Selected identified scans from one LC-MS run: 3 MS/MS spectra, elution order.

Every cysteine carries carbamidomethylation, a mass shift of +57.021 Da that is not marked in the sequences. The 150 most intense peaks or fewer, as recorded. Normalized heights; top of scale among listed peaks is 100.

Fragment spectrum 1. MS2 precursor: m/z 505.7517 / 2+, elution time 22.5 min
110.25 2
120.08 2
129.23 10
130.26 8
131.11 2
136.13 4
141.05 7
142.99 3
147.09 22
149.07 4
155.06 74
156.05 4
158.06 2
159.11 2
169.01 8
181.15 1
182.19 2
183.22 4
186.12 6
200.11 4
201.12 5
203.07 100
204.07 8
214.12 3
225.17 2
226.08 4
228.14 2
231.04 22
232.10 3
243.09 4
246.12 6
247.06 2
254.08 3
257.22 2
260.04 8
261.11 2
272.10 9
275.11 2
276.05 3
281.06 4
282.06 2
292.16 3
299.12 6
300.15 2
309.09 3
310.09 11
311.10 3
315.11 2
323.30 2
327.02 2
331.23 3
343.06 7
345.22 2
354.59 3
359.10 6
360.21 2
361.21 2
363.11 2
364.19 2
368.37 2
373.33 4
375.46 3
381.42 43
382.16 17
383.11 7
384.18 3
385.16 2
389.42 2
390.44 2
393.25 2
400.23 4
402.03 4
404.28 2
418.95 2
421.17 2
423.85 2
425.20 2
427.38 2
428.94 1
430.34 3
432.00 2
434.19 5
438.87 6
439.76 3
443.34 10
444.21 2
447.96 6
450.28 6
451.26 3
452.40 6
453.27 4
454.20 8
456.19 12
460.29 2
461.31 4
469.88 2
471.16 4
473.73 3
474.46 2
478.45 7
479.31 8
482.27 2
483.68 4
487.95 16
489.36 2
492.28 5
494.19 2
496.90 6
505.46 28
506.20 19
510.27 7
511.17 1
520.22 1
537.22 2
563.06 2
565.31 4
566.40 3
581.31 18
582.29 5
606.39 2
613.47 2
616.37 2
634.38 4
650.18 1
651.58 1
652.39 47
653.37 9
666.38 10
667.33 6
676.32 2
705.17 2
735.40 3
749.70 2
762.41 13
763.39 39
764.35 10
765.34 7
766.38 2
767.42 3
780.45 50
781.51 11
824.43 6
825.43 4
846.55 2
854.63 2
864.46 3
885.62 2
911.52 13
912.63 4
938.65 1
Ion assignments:
y1-H2O 129.23
immonium Y 136.13
y1 147.09
a2 203.07
b2 231.04
y2 310.09
a3 331.23
y3 381.42
b4 430.34
y8^2 456.19
y4-H2O 492.28
y4 510.27
y4 13C 511.17
y5 581.31
y5 13C 582.29
y6-H2O 634.38
y6 652.39
y6 13C 653.37
y7-H2O 762.41
y7-NH3 763.39
y7-NH3 13C 764.35
y7 780.45
y7 13C 781.51
b8 864.46
y8 911.52
y8 13C 912.63
Call: VMQAAEAYK (confident)
Formula: C44H71N11O14S; Monoisotopic mass: 1009.4903 Da

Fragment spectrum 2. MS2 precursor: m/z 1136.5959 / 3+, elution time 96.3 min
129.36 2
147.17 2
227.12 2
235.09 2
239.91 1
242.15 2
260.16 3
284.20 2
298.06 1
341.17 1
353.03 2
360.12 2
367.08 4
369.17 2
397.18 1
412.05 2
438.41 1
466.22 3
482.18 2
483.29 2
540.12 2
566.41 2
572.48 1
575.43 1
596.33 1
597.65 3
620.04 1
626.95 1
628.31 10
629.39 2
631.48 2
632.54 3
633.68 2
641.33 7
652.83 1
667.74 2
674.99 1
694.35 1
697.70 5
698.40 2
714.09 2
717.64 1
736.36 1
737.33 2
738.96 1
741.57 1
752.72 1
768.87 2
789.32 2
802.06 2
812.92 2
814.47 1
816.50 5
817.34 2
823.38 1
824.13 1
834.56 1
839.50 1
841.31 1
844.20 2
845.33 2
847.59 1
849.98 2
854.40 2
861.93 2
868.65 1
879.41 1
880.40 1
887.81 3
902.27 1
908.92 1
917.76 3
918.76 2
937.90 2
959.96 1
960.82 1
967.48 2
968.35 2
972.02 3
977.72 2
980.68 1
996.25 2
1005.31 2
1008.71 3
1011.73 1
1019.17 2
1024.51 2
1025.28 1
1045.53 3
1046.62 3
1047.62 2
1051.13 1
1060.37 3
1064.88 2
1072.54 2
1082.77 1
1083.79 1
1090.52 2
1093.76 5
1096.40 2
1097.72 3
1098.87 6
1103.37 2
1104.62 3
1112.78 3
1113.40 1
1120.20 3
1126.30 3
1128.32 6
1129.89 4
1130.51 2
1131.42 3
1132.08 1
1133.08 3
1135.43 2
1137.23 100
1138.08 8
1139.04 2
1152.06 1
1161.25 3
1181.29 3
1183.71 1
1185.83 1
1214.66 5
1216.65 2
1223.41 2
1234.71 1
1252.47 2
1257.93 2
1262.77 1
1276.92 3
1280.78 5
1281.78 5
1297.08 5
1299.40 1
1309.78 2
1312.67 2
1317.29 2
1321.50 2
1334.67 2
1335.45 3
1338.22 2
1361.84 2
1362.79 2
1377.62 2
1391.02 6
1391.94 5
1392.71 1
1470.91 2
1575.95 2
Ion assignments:
y1 147.17
b2-NH3 227.12
y2 260.16
b5 575.43
y6 628.31
y6 13C 629.39
b6 632.54
y13^2 697.70
y7 741.57
b8 816.50
b8 13C 817.34
b16^2 844.20
b17^2 879.41
y10 1046.62
y10 13C 1047.62
b21^2 1064.88
y21^2 1097.72
b22^2 1113.40
b12 1214.66
y12 1280.78
y12 13C 1281.78
y25^2 1297.08
b13 1361.84
b27^2 1391.02
Call: SRFALGALPEGDFPDLAAGELPHSFAIPAAELK (probable)
Formula: C157H239N39O46; Monoisotopic mass: 3406.7561 Da

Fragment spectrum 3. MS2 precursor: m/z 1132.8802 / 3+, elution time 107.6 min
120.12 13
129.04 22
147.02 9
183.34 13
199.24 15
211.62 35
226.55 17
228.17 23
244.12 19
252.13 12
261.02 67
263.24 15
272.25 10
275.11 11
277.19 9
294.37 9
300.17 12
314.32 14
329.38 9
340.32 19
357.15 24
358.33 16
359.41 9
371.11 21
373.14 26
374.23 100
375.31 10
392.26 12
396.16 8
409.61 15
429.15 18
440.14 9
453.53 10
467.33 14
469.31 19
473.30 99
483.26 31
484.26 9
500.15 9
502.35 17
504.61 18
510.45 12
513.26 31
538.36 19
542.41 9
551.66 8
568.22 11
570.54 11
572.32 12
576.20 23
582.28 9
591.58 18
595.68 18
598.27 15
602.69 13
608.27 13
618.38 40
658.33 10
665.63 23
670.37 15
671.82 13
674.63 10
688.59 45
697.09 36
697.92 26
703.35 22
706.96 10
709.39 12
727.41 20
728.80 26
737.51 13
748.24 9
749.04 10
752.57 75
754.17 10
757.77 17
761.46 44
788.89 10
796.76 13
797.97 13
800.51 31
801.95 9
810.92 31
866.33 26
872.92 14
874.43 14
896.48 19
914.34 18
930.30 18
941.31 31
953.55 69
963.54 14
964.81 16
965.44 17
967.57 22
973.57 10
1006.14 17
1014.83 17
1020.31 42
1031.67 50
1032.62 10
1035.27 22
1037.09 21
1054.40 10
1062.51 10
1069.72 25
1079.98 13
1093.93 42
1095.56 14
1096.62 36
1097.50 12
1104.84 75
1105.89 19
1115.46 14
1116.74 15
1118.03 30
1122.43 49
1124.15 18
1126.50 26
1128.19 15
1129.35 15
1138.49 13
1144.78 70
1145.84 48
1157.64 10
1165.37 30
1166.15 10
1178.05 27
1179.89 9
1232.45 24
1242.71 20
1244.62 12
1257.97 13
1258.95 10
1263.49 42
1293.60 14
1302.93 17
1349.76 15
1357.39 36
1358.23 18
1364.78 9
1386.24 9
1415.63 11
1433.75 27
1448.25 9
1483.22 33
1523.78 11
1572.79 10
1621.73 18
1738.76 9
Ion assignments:
immonium F 120.12
y1 147.02
y2 261.02
y3 374.23
y3 13C 375.31
y4 or b5 473.30
y5 or b6 572.32
b13^2 697.09
b14^2 761.46
y7 800.51
b15^2 810.92
y9 1031.67
y9 13C 1032.62
b20-H2O^2 1118.03
y19^2 1124.15
y10 1144.78
y10 13C 1145.84
b12 or b22^2 1263.49
Call: AADQSVDHDNPLEEVFEDQILCADLVVLNK (probable)
Formula: C146H230N38O53S; Monoisotopic mass: 3395.6191 Da

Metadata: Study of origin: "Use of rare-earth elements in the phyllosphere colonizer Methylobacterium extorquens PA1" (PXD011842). The sample derives from Methylorubrum extorquens PA1. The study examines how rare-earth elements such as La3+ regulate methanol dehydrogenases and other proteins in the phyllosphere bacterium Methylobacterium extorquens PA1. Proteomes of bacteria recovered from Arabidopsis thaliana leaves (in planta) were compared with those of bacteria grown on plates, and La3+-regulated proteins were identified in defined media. Conditions of this sample: strain: PA1; material: bacterial cells. Cleavage enzyme: trypsin. Acquisition details: instrument Orbitrap Fusion, fragmentation HCD. Expect fragment mass errors of up to 0.5 m/z.